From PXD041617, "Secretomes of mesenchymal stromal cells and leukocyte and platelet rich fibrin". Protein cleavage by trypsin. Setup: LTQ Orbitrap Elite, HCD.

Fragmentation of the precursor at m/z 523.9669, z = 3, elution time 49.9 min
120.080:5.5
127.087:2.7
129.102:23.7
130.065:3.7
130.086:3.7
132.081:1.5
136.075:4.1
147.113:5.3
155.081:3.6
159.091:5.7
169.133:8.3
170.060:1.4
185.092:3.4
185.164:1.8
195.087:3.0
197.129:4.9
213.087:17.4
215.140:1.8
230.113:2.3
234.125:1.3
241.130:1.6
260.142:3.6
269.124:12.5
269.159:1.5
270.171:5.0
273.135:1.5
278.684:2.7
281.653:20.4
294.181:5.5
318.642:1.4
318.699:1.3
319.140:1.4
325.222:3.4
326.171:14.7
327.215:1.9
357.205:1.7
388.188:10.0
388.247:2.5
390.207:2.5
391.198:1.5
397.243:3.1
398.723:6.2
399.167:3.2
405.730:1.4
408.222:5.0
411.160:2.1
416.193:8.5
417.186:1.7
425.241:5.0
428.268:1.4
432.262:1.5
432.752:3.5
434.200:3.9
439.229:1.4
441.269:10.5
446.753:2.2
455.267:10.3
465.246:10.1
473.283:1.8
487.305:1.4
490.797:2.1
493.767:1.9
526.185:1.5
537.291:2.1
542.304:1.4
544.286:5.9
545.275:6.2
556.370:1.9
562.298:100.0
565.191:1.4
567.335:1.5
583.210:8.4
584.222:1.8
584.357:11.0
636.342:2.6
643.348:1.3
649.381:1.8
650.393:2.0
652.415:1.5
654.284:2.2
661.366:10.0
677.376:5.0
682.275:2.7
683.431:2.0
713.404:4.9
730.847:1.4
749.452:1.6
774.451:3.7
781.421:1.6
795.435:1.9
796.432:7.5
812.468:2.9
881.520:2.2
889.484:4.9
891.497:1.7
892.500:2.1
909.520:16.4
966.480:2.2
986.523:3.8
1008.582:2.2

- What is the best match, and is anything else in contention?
    KMKPVPDLVPGNFK (confident)

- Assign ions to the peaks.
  [(562.298, "y5"), (129.102, "y1-H2O"), (281.653, "y5^2"), (213.087, "internal PD"), (909.520, "b8"), (326.171, "internal PDL"), (269.124, "internal PGN"), (584.357, "b5"), (455.267, "b8^2"), (465.246, "y4"), (661.366, "y6"), (416.193, "internal PGNF"), (169.133, "internal PV-CO"), (796.432, "b7"), (398.723, "b7^2"), (545.275, "y5-NH3"), (120.080, "imm F"), (294.181, "y2"), (147.113, "y1"), (425.241, "internal VPDL"), (408.222, "y3"), (197.129, "internal PV"), (889.484, "y8"), (986.523, "y9"), (130.086, "y1-NH3"), (774.451, "y7"), (260.142, "b2"), (155.081, "internal PG"), (185.092, "internal PD-CO"), (325.222, "internal KPV"), (127.087, "internal PG-CO"), (390.207, "b7-NH3^2"), (446.753, "b8-NH3^2"), (1008.582, "b9"), (881.520, "a8"), (892.500, "b8-NH3"), (493.767, "y9^2"), (567.335, "b5-NH3"), (391.198, "y3-NH3"), (319.140, "internal GNF")]

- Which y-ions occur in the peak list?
  y1, y2, y3, y4, y5, y6, y7, y8 and y9.

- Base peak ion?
  You are looking at y5 at m/z 562.298, which corresponds to the last 5 residues (PGNFK), charge 1+.

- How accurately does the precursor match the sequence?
  Expected m/z 523.9656; deviation +2.5 ppm.

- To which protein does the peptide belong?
  Fibrinogen alpha chain (FGA, P02671), residues 225 to 238.